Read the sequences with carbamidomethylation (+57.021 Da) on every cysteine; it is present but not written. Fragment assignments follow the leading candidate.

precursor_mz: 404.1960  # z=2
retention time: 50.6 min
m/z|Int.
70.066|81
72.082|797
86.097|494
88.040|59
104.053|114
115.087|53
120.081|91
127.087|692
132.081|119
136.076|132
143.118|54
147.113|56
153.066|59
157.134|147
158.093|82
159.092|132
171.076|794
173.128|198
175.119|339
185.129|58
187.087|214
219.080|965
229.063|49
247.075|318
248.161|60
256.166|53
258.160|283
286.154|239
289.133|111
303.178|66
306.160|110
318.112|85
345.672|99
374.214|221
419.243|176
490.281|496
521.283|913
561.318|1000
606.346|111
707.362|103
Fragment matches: 561.318 y5; 219.080 a2; 490.281 y4; 86.097 L/I immonium; 175.119 y1; 247.075 b2; 419.243 y3; 157.134 internal-AL-CO; 104.053 M immonium; 289.133 y2-NH3; 306.160 y2; 318.112 b3; 158.093 y1-NH3; 88.040 a1; 185.129 internal-AL; 256.166 internal-AAL; 229.063 b2-H2O
Candidates, best first:
* DMAALMR - confident
PTMs: none
Monoisotopic mass: 806.3779 Da
Intensity explained: 46%
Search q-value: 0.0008
From protein: Alanine--tRNA ligase (alaS, A0A3G8M7W0)
Residues: 724-730
Order taken from the database: D1-M2

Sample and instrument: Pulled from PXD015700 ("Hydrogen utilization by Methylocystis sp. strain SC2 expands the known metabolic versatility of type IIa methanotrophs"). The biological source of the sample is Methylocystis hydrogenophila. Conditions of this sample: strain: SC2; material: cells. The proteins were cleaved with trypsin. MS instrument: Q Exactive.